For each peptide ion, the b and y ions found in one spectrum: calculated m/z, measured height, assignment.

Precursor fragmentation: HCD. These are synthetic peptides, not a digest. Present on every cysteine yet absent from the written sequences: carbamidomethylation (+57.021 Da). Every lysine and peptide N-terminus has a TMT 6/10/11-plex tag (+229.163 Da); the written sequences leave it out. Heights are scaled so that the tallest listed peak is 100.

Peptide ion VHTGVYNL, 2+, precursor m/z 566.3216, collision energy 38
132.102/5 = y1
246.145/14 = y2
312.687/100 = b4^2
329.239/19 = b1
362.221/76 = b5^2
409.208/2 = y3
443.753/14 = b6^2
466.298/35 = b2
500.774/14 = b7^2
567.345/15 = b3
624.367/55 = b4
723.435/56 = b5
886.498/10 = b6
1000.541/3 = b7

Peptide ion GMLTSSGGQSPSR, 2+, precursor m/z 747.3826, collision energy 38
175.119/84 = y1
287.192/68 = b1
359.204/38 = y3
418.232/100 = b2
446.236/21 = y4
531.316/61 = b3
574.294/6 = y5
631.316/10 = y6
632.364/52 = b4
688.337/18 = y7
719.396/43 = b5
775.369/19 = y8
806.428/20 = b6
862.401/49 = y9
920.471/41 = b8
963.449/65 = y10
1048.529/47 = b9
1076.533/44 = y11
1135.562/39 = b10
1207.574/18 = y12

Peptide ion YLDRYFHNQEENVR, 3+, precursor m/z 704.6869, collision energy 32
175.119/100 = y1
274.187/5 = y2
388.230/26 = y3
389.226/22 = b4^2
393.234/13 = b1
470.758/6 = b5^2
506.318/6 = b2
513.242/15 = y8^2
517.273/22 = y4
544.292/9 = b6^2
612.822/18 = b7^2
621.345/38 = b3
646.315/9 = y5
669.843/20 = b8^2
733.873/18 = b9^2
746.358/71 = y11^2
774.374/16 = y6
798.394/30 = b10^2
860.414/11 = y13^2
862.915/25 = b11^2
888.417/22 = y7
919.937/49 = b12^2
969.471/29 = b13^2
1025.476/13 = y8